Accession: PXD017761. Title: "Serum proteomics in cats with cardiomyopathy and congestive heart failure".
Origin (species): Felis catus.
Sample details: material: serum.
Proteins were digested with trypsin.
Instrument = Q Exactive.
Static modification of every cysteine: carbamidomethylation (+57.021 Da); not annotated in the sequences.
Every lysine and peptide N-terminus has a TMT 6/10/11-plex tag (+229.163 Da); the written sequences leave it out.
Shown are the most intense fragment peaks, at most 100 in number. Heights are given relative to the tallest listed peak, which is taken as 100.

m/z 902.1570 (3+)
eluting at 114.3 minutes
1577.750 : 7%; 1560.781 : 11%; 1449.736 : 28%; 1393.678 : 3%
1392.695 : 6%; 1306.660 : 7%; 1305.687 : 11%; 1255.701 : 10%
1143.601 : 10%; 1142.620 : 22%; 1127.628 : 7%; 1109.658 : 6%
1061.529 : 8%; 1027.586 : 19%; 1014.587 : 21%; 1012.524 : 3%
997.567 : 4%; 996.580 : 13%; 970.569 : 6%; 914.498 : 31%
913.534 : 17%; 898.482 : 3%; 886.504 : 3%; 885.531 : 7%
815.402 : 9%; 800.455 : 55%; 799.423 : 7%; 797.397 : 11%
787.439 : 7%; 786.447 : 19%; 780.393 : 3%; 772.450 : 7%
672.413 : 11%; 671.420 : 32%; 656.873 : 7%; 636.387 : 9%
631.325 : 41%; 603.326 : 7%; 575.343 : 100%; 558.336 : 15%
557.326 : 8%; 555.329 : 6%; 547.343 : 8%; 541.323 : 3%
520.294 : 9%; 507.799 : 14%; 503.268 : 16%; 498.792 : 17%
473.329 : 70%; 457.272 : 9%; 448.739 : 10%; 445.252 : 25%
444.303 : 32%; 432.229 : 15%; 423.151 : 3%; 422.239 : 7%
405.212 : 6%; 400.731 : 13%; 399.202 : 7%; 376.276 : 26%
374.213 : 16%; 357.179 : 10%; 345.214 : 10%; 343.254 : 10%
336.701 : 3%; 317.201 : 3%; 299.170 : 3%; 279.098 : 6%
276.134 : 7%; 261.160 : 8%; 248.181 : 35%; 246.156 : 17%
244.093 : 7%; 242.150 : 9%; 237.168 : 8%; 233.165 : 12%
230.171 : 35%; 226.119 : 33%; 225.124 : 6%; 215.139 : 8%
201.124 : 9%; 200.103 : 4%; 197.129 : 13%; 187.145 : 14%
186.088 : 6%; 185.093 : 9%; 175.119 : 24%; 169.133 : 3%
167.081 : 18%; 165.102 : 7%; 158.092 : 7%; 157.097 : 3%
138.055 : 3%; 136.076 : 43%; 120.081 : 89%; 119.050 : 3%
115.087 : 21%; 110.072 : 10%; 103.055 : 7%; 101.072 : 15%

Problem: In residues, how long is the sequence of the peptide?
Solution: Number of residues: 22.

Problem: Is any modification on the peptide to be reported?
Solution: No, nothing to report.

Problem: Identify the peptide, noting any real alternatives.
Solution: LTMPQLTLQGSYDLQDLLAQAR
Chance of being right: 99%

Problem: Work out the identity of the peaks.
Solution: {"b3": 575.343, "b5": 800.455, "imm Y": 136.076, "intact tag": 230.171, "int(PQ)": 226.119, "b2": 444.303, "y6": 671.420, "y8": 914.498, "y13": 1449.736, "y4": 445.252, "y1": 175.119, "y10": 1142.620, "b7": 1014.587, "y9": 1027.586, "y7": 786.447, "b6": 913.534, "y2": 246.156, "y3": 374.213, "imm Q": 101.072, "y5": 558.336, "int(LT-CO)": 187.145, "b7-H2O": 996.580, "int(LT-H2O)": 197.129, "y11": 1305.687, "int(DLQ)": 357.179, "b1": 343.254, "int(QL)": 242.150, "int(LT)": 215.139, "a3": 547.343, "y1-NH3": 158.092, "int(QD)": 244.093, "int(QG)": 186.088, "int(YD)": 279.098, "b8-H2O": 1109.658, "int(AQ)": 200.103, "b7-NH3": 997.567, "y14-H2O++": 780.393, "int(GSYD)": 423.151, "int(LQG)": 299.170}